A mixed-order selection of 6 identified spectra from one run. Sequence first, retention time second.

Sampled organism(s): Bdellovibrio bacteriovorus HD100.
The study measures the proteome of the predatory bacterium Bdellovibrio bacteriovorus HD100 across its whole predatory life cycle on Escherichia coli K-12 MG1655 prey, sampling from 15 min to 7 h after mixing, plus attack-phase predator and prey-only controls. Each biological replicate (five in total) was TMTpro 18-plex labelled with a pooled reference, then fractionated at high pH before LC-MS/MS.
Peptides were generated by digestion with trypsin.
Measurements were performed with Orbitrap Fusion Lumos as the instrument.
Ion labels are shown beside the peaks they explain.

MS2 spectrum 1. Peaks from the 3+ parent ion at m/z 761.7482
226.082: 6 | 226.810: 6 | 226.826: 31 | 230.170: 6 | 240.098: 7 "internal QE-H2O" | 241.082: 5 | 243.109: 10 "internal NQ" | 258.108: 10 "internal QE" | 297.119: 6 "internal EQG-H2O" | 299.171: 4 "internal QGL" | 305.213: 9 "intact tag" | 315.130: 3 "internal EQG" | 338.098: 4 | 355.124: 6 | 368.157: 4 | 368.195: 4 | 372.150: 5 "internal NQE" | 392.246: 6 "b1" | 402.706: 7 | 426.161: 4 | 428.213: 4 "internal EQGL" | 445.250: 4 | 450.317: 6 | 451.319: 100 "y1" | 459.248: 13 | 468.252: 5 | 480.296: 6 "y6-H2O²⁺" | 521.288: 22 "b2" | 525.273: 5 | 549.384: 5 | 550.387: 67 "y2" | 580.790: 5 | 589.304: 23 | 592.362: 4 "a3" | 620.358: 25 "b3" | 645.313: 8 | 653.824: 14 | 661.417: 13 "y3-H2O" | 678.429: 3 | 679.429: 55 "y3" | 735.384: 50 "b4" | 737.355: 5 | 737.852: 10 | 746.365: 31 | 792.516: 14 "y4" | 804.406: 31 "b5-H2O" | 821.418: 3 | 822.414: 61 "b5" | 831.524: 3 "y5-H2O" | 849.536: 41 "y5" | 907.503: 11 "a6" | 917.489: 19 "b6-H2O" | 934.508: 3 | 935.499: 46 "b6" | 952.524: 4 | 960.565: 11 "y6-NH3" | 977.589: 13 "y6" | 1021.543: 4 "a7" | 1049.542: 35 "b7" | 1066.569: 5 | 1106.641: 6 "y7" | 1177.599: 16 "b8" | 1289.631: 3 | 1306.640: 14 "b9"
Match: [TMTpro]-SEVDSLNQEQGLEVK[TMTpro]
Estimated probability: 99%
Elution time: 61.0 minutes

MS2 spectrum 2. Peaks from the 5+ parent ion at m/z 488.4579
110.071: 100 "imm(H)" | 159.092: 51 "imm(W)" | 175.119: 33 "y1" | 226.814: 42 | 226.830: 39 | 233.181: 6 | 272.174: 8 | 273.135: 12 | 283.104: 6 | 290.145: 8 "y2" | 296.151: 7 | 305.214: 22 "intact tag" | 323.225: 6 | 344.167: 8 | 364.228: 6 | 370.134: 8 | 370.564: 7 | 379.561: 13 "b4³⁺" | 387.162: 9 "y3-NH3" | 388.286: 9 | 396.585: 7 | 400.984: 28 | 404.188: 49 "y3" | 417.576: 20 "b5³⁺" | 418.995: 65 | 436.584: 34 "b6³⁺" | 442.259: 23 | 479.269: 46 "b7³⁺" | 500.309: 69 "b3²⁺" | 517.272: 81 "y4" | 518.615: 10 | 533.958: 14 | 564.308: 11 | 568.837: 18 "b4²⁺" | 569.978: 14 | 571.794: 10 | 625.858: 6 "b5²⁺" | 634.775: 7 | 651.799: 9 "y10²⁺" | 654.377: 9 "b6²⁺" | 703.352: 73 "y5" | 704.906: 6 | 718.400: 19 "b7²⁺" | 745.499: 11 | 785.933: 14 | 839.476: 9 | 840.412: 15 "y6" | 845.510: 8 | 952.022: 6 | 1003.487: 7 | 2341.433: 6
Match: [TMTpro]-FK[TMTpro]DHNGQYHWINDR
Estimated probability: 99%
Elution time: 50.6 minutes

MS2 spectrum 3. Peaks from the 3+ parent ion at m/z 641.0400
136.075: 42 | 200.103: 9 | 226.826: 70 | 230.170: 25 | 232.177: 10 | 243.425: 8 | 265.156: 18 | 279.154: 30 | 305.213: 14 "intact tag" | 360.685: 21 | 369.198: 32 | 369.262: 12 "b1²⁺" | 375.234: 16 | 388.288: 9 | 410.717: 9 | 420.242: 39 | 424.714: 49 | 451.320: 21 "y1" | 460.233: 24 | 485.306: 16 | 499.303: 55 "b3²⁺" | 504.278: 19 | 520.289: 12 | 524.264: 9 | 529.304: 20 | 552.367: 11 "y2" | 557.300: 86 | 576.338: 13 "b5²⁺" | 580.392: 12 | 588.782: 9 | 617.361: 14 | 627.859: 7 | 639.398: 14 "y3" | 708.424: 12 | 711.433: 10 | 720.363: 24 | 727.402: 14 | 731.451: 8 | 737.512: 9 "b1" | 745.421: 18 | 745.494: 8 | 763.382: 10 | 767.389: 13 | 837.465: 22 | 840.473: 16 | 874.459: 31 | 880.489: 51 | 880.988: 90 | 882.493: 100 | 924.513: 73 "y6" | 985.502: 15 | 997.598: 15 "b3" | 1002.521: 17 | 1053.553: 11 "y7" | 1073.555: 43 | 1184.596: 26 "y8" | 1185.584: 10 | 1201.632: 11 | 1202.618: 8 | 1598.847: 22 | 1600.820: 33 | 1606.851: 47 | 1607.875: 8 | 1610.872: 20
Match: [TMTpro]-K[TMTpro]MEPGMSTK[TMTpro]
Estimated probability: 99%
Elution time: 48.4 minutes

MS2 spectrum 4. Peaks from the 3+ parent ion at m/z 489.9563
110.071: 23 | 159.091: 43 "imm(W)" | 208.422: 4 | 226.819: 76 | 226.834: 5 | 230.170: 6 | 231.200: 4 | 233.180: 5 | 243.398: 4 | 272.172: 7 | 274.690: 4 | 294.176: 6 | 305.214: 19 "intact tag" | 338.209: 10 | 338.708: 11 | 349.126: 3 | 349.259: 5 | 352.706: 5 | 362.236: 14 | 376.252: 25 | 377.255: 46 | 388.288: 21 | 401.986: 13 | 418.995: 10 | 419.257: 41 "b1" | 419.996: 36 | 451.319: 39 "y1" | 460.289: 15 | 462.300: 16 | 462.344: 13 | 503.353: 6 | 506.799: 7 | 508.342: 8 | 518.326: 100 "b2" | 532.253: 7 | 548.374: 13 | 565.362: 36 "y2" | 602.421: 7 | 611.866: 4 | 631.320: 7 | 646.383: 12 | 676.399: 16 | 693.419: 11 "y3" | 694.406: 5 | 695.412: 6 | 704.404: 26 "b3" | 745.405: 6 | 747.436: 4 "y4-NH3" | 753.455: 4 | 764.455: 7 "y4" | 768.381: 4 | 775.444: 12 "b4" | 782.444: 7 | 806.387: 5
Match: [TMTpro]-NVWAQNK[TMTpro]
Estimated probability: 99%
Elution time: 53.0 minutes

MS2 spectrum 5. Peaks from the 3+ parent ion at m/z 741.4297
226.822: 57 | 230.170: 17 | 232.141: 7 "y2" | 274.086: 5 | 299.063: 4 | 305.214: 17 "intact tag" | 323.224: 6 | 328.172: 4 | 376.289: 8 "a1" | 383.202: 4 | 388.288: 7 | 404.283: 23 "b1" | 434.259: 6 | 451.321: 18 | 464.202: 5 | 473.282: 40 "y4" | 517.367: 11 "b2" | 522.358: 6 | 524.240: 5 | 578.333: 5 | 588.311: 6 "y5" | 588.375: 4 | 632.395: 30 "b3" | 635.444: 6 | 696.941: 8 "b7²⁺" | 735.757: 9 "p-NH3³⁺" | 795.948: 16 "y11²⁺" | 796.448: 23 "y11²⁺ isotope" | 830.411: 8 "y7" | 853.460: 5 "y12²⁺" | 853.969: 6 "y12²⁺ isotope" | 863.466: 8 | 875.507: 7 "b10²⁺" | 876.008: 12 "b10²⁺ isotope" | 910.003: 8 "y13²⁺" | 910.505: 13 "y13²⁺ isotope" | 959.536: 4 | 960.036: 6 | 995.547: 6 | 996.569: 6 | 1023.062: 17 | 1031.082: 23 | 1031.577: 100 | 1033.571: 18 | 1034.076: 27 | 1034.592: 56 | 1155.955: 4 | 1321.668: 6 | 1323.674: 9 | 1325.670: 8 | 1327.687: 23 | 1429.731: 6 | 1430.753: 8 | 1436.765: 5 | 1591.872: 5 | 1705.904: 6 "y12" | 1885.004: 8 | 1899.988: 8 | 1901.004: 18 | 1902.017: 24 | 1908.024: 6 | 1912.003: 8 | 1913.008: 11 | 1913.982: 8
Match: [TMTpro]-VIDLTNK[TMTpro]NQDQLGR
Estimated probability: 99%
Elution time: 61.8 minutes

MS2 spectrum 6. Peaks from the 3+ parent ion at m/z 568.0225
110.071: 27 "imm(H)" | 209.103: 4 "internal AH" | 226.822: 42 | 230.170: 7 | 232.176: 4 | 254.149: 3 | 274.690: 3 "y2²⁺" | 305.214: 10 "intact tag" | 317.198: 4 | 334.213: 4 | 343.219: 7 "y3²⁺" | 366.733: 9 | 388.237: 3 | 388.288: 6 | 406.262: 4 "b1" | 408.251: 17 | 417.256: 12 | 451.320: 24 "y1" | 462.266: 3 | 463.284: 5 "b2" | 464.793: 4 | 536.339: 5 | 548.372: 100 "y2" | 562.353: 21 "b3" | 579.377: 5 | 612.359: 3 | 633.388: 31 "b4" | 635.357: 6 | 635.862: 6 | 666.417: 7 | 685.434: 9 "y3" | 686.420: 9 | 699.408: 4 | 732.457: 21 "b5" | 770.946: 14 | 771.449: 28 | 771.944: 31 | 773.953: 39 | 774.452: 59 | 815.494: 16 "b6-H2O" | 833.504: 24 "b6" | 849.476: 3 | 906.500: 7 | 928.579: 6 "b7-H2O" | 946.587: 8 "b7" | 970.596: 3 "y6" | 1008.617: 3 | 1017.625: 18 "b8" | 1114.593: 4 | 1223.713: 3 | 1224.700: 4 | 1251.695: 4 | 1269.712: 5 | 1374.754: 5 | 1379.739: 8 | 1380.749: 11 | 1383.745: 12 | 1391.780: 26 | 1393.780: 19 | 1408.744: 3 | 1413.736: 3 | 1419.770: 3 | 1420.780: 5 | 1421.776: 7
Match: [TMTpro]-TGVAVTIAHPK[TMTpro]
Estimated probability: 99%
Elution time: 52.6 minutes